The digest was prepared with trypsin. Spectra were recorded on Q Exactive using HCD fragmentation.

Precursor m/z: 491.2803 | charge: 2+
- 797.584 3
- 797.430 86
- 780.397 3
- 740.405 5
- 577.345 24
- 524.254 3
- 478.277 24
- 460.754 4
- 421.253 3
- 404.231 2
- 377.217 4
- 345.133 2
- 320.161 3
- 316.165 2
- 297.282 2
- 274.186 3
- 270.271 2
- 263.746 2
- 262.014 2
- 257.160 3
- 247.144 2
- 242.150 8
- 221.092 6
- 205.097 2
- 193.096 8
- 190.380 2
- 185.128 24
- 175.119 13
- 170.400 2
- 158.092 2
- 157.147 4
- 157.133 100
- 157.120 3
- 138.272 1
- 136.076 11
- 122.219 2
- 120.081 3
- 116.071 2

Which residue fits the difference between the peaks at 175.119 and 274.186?
The distance between the peaks is 99.067, which fits the residue mass of valine (V), 99.068.

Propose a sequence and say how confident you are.
AIGYVGFVR
Match confidence: very high
Lower-ranked matches: none close

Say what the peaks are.
175.12 is y1+, 274.19 is y2+, 421.25 is y3+, 478.28 is y4+, 577.35 is y5+, 740.41 is y6+, 797.43 is y7+, 185.13 is b2+, 242.15 is b3+, 158.09 is y1-NH3+, 257.16 is y2-NH3+, 404.23 is y3-NH3+, 780.40 is y7-NH3+, 157.13 is a2+, 193.10 is internal GY-CO, 205.10 is internal GF, 221.09 is internal GY, 247.14 is internal FV, 320.16 is internal GYV, 120.08 is F immonium, 136.08 is Y immonium

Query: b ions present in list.
b2 and b3.

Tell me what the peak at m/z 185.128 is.
Peak m/z 185.128 -> b2+: the first 2 residues (AI), charge 1+.